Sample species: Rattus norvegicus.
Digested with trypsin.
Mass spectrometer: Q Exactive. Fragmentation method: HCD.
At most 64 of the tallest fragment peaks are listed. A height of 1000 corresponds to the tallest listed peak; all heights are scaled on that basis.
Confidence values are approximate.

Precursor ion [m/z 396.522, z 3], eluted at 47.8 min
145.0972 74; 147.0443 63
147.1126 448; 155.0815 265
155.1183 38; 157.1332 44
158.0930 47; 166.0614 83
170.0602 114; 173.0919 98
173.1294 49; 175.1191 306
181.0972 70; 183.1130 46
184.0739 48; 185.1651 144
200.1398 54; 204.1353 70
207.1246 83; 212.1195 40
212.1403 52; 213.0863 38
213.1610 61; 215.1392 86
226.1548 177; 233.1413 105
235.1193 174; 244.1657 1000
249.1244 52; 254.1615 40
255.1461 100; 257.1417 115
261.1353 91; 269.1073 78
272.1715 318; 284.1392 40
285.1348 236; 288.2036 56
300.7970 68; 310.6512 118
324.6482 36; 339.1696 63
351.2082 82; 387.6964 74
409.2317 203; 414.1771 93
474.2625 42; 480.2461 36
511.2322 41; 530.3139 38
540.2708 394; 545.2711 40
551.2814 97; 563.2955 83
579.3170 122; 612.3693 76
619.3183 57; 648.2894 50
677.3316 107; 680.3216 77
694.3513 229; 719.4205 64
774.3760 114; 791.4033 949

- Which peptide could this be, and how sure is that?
  HFEPHMHPR, 99%

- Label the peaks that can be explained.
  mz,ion
158.0930,y1-NH3
175.1191,y1
254.1615,y2-H2O
255.1461,y2-NH3
257.1417,a2
272.1715,y2
285.1348,b2
324.6482,b5++
339.1696,y5++
387.6964,y6++
409.2317,y3
414.1771,b3
511.2322,b4
540.2708,y4
648.2894,b5
677.3316,y5
774.3760,y6

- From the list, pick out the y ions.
  y1, y2, y3, y4, y5 and y6.

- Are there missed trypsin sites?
  There are none.

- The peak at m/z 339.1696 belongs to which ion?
  At m/z 339.1696: y5++, corresponding to the last 5 residues (HMHPR), charge 2+.